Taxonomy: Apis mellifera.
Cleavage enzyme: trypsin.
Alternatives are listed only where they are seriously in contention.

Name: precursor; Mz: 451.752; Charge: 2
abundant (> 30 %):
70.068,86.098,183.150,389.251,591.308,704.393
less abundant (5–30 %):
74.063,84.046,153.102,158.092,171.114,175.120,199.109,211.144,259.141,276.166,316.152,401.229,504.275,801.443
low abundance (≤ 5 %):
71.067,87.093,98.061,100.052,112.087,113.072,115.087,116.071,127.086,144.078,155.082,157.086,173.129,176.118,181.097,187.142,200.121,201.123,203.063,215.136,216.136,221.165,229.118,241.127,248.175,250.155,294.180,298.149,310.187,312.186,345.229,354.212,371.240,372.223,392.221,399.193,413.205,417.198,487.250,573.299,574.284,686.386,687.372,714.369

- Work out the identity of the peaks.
  70.068 immonium P | 74.063 a1 | 86.098 immonium L/I | 112.087 immonium R-17 | 158.092 y1-17 | 171.114 a2 | 173.129 internal-LS-28 | 175.120 y1 | 181.097 b2-18 | 183.150 internal-PL-28 | 187.142 internal-LT-28 | 199.109 b2 | 201.123 internal-LS | 203.063 internal-SD | 211.144 internal-PL | 215.136 internal-LT | 229.118 internal-DL | 259.141 y2-17 | 276.166 y2 | 294.180 b3-18 | 312.186 b3 | 316.152 internal-LSD | 371.240 y3-18 | 372.223 y3-17 | 389.251 y3 | 392.221 y7-18^2 | 401.229 y7^2 | 413.205 internal-PLSD | 417.198 internal-SDLT | 487.250 y4-17 | 504.275 y4 | 573.299 y5-18 | 574.284 y5-17 | 591.308 y5 | 686.386 y6-18 | 687.372 y6-17 | 704.393 y6 | 801.443 y7

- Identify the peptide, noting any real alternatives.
  TPLSDLTR (99%)

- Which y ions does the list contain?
  y1, y2, y3, y4, y5, y6 and y7.

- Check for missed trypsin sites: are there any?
  None present.

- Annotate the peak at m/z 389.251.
  m/z 389.251 represents y3, namely the last 3 residues (LTR), charge 1+.

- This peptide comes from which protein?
  Uncharacterized protein LOC102654799 (LOC102654799, A0A7M7MWM1), residues 72 to 79.